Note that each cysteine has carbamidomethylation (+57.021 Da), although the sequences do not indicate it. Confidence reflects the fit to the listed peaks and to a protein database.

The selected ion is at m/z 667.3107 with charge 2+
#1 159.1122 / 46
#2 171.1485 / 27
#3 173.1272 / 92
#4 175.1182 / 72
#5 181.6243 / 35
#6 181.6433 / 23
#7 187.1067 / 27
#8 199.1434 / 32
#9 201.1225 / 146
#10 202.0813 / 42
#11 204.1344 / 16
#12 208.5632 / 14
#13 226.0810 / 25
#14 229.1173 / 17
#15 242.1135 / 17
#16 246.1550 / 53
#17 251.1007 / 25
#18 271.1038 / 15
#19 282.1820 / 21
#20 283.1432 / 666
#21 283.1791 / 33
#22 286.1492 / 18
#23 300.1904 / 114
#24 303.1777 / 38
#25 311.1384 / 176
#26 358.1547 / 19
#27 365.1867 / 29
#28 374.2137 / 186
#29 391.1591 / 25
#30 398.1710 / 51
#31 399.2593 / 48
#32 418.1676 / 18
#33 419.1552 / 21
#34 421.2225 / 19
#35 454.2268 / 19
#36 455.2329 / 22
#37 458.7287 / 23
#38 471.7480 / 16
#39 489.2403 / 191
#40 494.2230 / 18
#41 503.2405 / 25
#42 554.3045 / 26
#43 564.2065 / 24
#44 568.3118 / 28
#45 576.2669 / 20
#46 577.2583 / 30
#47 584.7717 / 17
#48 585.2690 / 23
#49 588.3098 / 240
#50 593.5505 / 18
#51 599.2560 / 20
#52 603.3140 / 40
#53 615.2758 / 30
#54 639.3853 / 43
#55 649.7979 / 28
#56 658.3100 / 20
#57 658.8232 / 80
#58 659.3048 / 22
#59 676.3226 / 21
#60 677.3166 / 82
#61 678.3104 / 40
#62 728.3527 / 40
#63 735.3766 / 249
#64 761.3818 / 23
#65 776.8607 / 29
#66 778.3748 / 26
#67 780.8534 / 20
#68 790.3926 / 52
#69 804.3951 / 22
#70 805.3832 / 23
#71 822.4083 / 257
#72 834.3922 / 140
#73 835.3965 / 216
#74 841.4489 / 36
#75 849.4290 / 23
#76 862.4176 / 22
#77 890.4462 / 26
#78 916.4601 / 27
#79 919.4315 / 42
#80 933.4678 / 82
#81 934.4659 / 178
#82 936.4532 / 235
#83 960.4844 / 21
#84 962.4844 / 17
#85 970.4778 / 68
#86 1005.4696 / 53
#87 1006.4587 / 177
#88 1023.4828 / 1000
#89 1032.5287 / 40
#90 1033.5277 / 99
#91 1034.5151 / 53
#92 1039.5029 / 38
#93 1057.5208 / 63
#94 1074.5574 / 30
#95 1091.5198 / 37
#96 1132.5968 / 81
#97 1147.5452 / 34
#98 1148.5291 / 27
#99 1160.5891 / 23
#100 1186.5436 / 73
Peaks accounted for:
175.12	y1
303.18	y2
374.21	y3
489.24	y4
588.31	y5
735.38	y6
822.41	y7
936.45	y8
1023.48	y9
1186.54	y10
311.14	b2
398.17	b3
286.15	y2-NH3
804.40	y7-H2O
805.38	y7-NH3
919.43	y8-NH3
1005.47	y9-H2O
1006.46	y9-NH3
503.24	y9-H2O 2+
584.77	y10-H2O 2+
585.27	y10-NH3 2+
283.14	a2
658.31	precursor-H2O 2+
202.08	SN internal
251.10	YS internal
Peptide call: FYSNSFVDAQR - 99%
Modified residues: none | Bond coverage: 10 of 10 | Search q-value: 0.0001 | Protein match: Polyphosphoinositide phosphatase (FIG4, P42837) | Protein positions: 558-568 | Order taken from the database: none

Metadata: Source species: Saccharomyces cerevisiae. The sample: strain: BY4741; material: isolated vacuoles; genotype: vps35 deletion; time: stationary phase. Proteins were subjected to digestion with trypsin. MS instrument: Orbitrap Eclipse | fragmentation: HCD.